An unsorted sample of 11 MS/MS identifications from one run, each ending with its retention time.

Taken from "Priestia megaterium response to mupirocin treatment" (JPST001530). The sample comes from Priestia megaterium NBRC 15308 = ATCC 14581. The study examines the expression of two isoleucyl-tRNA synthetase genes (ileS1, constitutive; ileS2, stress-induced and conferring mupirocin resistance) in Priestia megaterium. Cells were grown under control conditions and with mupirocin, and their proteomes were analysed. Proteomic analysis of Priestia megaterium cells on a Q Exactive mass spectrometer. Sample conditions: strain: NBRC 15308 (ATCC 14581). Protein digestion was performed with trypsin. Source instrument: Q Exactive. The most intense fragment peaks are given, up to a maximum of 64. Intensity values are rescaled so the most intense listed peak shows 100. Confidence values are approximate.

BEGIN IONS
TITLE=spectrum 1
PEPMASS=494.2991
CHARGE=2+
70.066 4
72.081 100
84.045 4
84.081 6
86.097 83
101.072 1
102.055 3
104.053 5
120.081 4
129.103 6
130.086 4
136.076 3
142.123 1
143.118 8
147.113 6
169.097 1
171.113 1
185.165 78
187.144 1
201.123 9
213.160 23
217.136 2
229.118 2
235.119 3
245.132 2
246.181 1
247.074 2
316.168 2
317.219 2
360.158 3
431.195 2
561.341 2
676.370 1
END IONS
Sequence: VLVDMIAVK
Est. probability: 99%
Assignments: 72.081 immonium V | 86.097 immonium L/I | 185.165 a2 | 213.160 b2 | 143.118 internal AV-CO | 84.081 immonium K-NH3 | 129.103 y1-H2O | 147.113 y1 | 104.053 immonium M | 130.086 y1-NH3 | 360.158 internal DMI | 431.195 internal DMIA | 217.136 internal MI-CO | 317.219 y3 | 247.074 internal DM | 316.168 internal MIA | 245.132 internal MI | 561.341 y5 | 246.181 y2 | 676.370 y6 | 171.113 internal AV
tR = 65.6 min

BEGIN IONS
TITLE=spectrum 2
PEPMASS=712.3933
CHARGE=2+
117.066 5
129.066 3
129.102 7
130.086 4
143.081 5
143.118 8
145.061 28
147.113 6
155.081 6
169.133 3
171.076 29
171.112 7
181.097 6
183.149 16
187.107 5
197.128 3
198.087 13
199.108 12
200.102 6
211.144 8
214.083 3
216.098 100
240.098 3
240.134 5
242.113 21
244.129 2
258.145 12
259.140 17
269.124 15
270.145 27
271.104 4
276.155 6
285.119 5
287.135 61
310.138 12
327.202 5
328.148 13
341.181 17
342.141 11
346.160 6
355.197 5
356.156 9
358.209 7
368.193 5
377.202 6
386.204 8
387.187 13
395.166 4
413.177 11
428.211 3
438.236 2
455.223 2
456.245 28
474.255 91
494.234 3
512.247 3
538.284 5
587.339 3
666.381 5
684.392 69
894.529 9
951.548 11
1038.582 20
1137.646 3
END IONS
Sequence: SGAAVSGPIPLPTEK
Est. probability: 99%
Assignments: 216.098 b3 | 474.255 y4 | 684.392 y6 | 287.135 b4 | 456.245 y4-H2O | 145.061 b2 | 242.113 internal SGP | 1038.582 y10 | 341.181 internal VSGP | 259.140 a4 | 183.149 internal PI-CO | 269.124 b4-H2O | 328.148 internal PTE | 198.087 b3-H2O | 258.145 y2-H2O | 310.138 internal PTE-H2O | 199.108 internal PT | 951.548 y9 | 894.529 y8 | 386.204 b5 | 143.118 internal AV-CO | 211.144 internal PI | 358.209 a5 | 171.112 internal AV | 129.102 y1-H2O | 181.097 internal PT-H2O | 155.081 internal GP | 276.155 y2 | 377.202 y3 | 200.102 internal GAA | 147.113 y1 | 187.107 internal VS | 368.193 b5-H2O | 355.197 internal SGPI | 538.284 internal PLPTE | 117.066 a2 | 666.381 y6-H2O | 143.081 internal AA | 130.086 y1-NH3 | 587.339 y5 | 512.247 b7-H2O | 1137.646 y11 | 129.066 internal GA | 244.129 internal VSG | 455.223 b6-H2O
tR = 55.6 min

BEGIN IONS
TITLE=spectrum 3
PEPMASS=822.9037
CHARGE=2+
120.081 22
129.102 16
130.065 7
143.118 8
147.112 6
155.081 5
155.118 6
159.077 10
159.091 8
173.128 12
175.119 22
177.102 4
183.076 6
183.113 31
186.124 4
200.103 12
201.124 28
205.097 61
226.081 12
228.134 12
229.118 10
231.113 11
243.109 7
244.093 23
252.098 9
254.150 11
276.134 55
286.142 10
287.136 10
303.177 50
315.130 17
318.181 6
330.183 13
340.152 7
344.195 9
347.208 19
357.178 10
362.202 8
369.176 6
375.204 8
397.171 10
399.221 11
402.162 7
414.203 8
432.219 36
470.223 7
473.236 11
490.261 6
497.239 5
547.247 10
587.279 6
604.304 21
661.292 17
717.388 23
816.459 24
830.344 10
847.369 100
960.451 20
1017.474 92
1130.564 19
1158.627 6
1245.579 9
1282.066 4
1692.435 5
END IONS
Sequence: ISAQDLGIWNDEQR
Est. probability: 99%
Assignments: 847.369 y6 | 1017.474 y8 | 303.177 y2 | 432.219 y3 | 183.113 b2-H2O | 201.124 b2 | 244.093 internal QD | 175.119 y1 | 960.451 y7 | 1130.564 y9 | 661.292 y5 | 315.130 internal AQD | 200.103 internal AQ | 173.128 a2 | 399.221 internal DLGI | 254.150 b3-H2O | 229.118 internal DL | 287.136 internal SAQ | 547.247 y4 | 357.178 internal QDL | 159.077 internal SA | 830.344 y6-NH3 | 286.142 internal DLG | 1245.579 y10 | 159.091 immonium W | 402.162 internal SAQD | 497.239 b5-H2O
Probable co-eluting peptide: FGAVLENVVLNQNTK/2 at m/z 823.45, with 147.112 y1 | 205.097 b2 | 276.134 b3 | 362.202 y3 | 375.204 b4 | 490.261 y4 | 604.304 y5 | 717.388 y6 | 816.459 y7
tR = 76.2 min

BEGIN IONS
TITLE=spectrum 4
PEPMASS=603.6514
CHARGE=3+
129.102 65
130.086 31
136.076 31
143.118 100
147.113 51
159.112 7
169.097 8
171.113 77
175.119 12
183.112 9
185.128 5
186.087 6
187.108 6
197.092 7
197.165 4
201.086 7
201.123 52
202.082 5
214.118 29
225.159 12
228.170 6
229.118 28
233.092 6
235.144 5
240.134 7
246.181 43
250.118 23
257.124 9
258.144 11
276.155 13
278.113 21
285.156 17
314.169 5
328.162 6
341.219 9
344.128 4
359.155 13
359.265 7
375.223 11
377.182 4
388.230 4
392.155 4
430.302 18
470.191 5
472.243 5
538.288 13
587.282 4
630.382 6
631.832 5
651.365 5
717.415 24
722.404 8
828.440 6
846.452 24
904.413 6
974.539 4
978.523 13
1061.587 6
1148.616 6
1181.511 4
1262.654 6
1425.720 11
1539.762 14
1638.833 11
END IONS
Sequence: VAVNYNSSKESAEAIVK
Est. probability: 99%
Assignments: 143.118 a2 | 171.113 b2 | 129.102 y1-H2O | 147.113 y1 | 246.181 y2 | 136.076 immonium Y | 130.086 y1-NH3 | 214.118 internal VN | 717.415 y7 | 846.452 y8 | 250.118 internal NY-CO | 278.113 internal NY | 430.302 y4 | 285.156 internal AVN | 1539.762 y14 | 359.155 internal SAEA | 1425.720 y13 | 1638.833 y15 | 258.144 internal KE | 240.134 internal KE-H2O | 201.086 internal AE | 359.265 y3 | 1148.616 y11 | 630.382 y6 | 228.170 y2-H2O | 1061.587 y10 | 1262.654 y12 | 828.440 y8-H2O | 631.832 y12²⁺ | 202.082 internal NS | 314.169 internal EAI | 185.128 internal AI | 392.155 internal NYN | 377.182 internal VNY
tR = 34.0 min

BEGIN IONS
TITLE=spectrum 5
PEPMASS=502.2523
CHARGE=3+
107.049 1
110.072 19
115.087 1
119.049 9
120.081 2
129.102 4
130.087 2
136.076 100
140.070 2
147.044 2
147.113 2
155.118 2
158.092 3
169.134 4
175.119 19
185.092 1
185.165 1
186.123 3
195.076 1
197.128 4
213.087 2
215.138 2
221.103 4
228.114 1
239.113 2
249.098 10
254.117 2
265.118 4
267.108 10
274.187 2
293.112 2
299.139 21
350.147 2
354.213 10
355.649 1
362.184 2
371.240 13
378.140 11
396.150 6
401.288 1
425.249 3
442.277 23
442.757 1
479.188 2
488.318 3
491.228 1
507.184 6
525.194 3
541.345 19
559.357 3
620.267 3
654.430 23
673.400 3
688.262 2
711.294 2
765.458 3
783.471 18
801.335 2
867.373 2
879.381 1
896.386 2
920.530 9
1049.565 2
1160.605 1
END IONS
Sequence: YYEEHELVAPVR
Est. probability: 99%
Assignments: 136.076 immonium Y | 442.277 y4 | 654.430 y6 | 299.139 a2 | 110.072 immonium H | 175.119 y1 | 541.345 y5 | 783.471 y7 | 371.240 y3 | 378.140 internal EEH-H2O | 267.108 internal EH | 249.098 internal EH-H2O | 354.213 y3-NH3 | 920.530 y8 | 396.150 internal EEH | 169.134 internal PV-CO | 197.128 internal PV | 265.118 internal YE-CO | 186.123 y3²⁺ | 525.194 internal EEHE | 425.249 y4-NH3 | 158.092 y1-NH3 | 765.458 y7-H2O | 239.113 internal EH-CO | 293.112 internal YE | 274.187 y2 | 1049.565 y9 | 1160.605 y10-H2O
tR = 35.9 min

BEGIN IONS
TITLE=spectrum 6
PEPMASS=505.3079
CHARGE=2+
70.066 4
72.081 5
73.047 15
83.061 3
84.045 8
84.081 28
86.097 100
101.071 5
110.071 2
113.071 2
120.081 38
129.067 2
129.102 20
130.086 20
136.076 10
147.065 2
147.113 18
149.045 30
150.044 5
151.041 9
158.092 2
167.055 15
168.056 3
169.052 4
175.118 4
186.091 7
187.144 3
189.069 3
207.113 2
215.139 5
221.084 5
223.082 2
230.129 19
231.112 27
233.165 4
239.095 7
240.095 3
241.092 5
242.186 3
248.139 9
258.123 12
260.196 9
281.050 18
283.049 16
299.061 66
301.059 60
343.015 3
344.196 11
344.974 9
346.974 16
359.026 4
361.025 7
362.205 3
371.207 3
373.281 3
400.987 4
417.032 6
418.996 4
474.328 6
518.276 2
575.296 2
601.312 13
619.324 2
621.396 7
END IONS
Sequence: QFIFTLLK
Est. probability: 99%
Assignments: 86.097 immonium L/I | 120.081 immonium F | 84.081 immonium K-NH3 | 129.102 y1-H2O | 130.086 y1-NH3 | 147.113 y1 | 258.123 b2-H2O | 344.196 internal IFT-H2O | 248.139 a2 | 260.196 y2 | 84.045 immonium Q-NH3 | 621.396 y5 | 474.328 y4 | 101.071 a1 | 362.205 internal IFT | 371.207 b3-H2O | 242.186 y2-H2O | 373.281 y3 | 619.324 b5-H2O | 518.276 b4-H2O
tR = 95.7 min

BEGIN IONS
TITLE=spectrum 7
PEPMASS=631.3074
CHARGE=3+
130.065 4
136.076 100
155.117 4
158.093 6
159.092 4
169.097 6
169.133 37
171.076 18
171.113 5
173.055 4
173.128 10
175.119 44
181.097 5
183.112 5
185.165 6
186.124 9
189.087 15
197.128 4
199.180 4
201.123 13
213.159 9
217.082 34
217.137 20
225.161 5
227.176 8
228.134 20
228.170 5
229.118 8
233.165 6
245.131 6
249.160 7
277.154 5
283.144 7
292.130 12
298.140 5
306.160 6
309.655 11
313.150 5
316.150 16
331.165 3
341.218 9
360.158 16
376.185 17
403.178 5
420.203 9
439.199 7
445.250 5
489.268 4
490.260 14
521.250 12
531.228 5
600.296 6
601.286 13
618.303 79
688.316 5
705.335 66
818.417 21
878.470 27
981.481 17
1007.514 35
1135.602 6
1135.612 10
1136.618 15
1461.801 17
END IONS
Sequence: LMDLFYQYLSPTNMR
Est. probability: 99%
Assignments: 136.076 immonium Y | 618.303 y5 | 705.335 y6 | 175.119 y1 | 818.417 y7 | 217.137 a2 | 981.481 y8 | 376.185 internal DLF | 360.158 b3 | 201.123 internal LS | 292.130 internal YQ | 521.250 y4 | 309.655 y5²⁺ | 173.128 internal LS-CO | 420.203 y3 | 229.118 internal DL | 249.160 internal YL-CO | 439.199 internal FYQ | 158.093 y1-NH3 | 600.296 y5-H2O | 306.160 y2 | 245.131 b2 | 277.154 internal YL | 183.112 internal LS-H2O | 313.150 internal PTN | 403.178 y3-NH3
Probable co-eluting peptide: TDVILNVKEFLQSIDR/3 at m/z 630.68, with 217.082 b2 | 316.150 b3 | 490.260 y4 | 878.470 y7 | 1007.514 y8 | 1135.612 y9 | 1461.801 y12
tR = 102.6 min

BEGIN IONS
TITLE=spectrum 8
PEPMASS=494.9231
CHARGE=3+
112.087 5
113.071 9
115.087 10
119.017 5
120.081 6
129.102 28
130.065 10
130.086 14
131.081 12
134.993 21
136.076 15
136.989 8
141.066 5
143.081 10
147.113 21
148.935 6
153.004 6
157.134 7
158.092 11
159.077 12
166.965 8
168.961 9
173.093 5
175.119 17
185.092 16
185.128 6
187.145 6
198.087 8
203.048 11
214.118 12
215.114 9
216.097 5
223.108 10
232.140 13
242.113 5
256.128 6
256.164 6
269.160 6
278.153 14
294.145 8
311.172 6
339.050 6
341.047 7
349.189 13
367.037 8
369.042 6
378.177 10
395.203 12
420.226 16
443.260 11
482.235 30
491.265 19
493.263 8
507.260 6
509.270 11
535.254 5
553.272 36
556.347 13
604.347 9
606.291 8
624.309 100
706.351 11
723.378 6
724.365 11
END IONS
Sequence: GTTTALNTVAASYGR
Est. probability: 99%
Assignments: 624.309 y6 | 553.272 y5 | 482.235 y4 | 175.119 y1 | 136.076 immonium Y | 232.140 y2 | 131.081 a2 | 159.077 b2 | 395.203 y3 | 706.351 y7-NH3 | 158.092 y1-NH3 | 378.177 y3-NH3 | 143.081 internal AA | 115.087 internal AA-CO | 215.114 y2-NH3 | 198.087 internal NT-H2O | 157.134 internal AL-CO | 723.378 y7 | 185.128 internal AL | 173.093 internal TA | 141.066 b2-H2O | 216.097 internal NT | 242.113 b3-H2O | 112.087 immonium R-NH3
tR = 46.9 min

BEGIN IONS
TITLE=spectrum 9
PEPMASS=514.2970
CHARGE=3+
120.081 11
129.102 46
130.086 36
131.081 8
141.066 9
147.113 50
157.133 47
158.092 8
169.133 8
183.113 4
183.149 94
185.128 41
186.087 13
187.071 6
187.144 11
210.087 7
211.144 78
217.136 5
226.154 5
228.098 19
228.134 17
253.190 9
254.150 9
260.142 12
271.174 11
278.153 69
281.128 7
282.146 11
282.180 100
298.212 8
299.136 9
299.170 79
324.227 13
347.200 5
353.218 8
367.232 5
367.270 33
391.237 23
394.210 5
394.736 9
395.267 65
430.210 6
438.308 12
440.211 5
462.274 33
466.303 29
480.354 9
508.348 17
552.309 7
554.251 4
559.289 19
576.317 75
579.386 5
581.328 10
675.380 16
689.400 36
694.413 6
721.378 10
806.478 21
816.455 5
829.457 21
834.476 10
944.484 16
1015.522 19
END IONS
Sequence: IPLALADGTLNALMK
Est. probability: 99%
Assignments: 282.180 internal PLA | 183.149 a2 | 299.170 internal LNA | 211.144 b2 | 576.317 y5 | 278.153 y2 | 395.267 b4 | 147.113 y1 | 157.133 internal LA-CO | 129.102 y1-H2O | 185.128 internal LA | 689.400 y6 | 130.086 y1-NH3 | 367.270 a4 | 462.274 y4 | 466.303 internal PLALA | 391.237 y3 | 829.457 y8-H2O | 559.289 y5-NH3 | 1015.522 y10-H2O | 228.134 internal LN | 508.348 b5 | 944.484 y9-H2O | 186.087 internal NA | 324.227 b3 | 260.142 y2-H2O | 834.476 b9-H2O | 581.328 internal PLALAD | 480.354 a5 | 158.092 internal NA-CO | 298.212 internal LAL | 694.413 b7 | 187.071 internal AD | 430.210 internal NALM | 579.386 b6
tR = 99.5 min

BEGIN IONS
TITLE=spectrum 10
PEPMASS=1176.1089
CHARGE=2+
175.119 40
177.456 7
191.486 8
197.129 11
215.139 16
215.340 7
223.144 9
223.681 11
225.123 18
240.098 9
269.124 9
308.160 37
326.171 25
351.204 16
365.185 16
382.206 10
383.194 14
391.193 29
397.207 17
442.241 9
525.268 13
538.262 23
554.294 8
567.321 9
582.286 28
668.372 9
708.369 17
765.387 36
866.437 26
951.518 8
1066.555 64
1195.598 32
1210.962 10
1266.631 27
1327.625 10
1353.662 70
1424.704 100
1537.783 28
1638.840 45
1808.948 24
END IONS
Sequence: ELTAQGLTIASAESLTGGLFSER
Est. probability: 99%
Assignments: 1424.704 y14 | 1353.662 y13 | 1066.555 y10 | 1638.840 y16 | 175.119 y1 | 765.387 y7 | 1195.598 y11 | 391.193 y3 | 582.286 b6-H2O | 1537.783 y15 | 1266.631 y12 | 866.437 y8 | 326.171 b3-H2O | 1808.948 y18 | 538.262 y4 | 225.123 b2-H2O | 708.369 y6 | 397.207 b4-H2O | 215.139 a2 | 525.268 b5-H2O
tR = 103.6 min

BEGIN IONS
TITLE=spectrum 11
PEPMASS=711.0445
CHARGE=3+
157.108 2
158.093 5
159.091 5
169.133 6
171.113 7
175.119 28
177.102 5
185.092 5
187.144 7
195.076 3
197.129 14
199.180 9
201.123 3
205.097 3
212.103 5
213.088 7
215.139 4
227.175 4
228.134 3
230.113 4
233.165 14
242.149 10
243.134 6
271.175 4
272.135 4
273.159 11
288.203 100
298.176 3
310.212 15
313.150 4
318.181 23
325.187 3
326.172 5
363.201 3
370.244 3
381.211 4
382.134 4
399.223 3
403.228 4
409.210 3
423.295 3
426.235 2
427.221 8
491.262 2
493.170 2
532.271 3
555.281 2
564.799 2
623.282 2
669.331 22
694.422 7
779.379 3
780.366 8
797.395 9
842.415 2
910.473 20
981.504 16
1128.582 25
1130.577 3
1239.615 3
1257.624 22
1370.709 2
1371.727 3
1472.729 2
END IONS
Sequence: LGFIQTTIEFALQHEDLR
Est. probability: 99%
Assignments: 288.203 y2 | 175.119 y1 | 1128.582 y9 | 318.181 b3 | 1257.624 y10 | 669.331 y5 | 910.473 y7 | 981.504 y8 | 197.129 internal TI-H2O | 242.149 internal IQ | 797.395 y6 | 780.366 y6-NH3 | 171.113 b2 | 187.144 internal TI-CO | 243.134 internal IE | 177.102 internal GF-CO | 158.093 y1-NH3 | 212.103 internal QT-H2O | 403.228 y3 | 230.113 internal QT | 271.175 y2-NH3 | 215.139 internal TI | 382.134 internal HED | 1239.615 y10-H2O | 779.379 y6-H2O | 205.097 internal GF | 532.271 y4 | 842.415 y14-NH3²⁺ | 564.799 y9²⁺ | 491.262 y8²⁺ | 1370.709 y11 | 157.108 y1-H2O
tR = 102.9 min